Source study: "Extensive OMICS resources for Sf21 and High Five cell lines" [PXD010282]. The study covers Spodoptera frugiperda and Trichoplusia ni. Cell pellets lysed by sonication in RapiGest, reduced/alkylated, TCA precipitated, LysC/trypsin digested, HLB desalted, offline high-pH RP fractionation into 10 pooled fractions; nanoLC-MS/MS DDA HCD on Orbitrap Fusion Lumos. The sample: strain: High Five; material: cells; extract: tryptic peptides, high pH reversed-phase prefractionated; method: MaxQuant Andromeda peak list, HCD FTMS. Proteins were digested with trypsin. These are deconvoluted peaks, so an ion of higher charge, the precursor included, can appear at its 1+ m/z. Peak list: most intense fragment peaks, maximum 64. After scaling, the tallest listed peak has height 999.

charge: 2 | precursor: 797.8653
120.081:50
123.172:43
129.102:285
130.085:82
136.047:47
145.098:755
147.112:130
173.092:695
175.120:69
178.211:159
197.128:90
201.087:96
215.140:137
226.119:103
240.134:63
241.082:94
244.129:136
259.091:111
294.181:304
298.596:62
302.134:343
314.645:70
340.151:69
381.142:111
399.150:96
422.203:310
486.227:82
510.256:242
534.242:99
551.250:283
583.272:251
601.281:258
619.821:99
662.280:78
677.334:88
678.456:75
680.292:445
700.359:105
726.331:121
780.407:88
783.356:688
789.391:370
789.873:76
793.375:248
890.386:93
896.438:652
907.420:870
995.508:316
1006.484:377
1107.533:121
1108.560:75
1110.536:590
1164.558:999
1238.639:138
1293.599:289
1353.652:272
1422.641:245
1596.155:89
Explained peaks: 147.112 = y(1), 422.203 = y(3), 551.250 = y(4), 680.292 = y(5), 793.375 = y(6), 907.420 = y(7), 1006.484 = y(8), 1107.533 = y(9), 1164.558 = y(10), 1293.599 = y(11), 1422.641 = y(12), 173.092 = b(2), 302.134 = b(3), 129.102 = y(1)-H2O, 130.085 = y(1)-NH3, 662.280 = y(5)-H2O, 890.386 = y(7)-NH3, 145.098 = a(2), 201.087 = int AE, 241.082 = int EE-H2O, 259.091 = int EE
ID: TAEEGTVNLEEW[Dioxidation]GK
Conf.: fairly high, 90%
Calculated mass: 1593.7158 Da
Precursor mass error: +0.1 ppm
Intensity explained: 52%
Bonds covered: 11 of 13
Protein match: dynamin GTPase (LOC113508433, A0A7E5X4C8)
Neutral mass: 1593.716 Da
Order taken from the database: T1-A2, W12-G13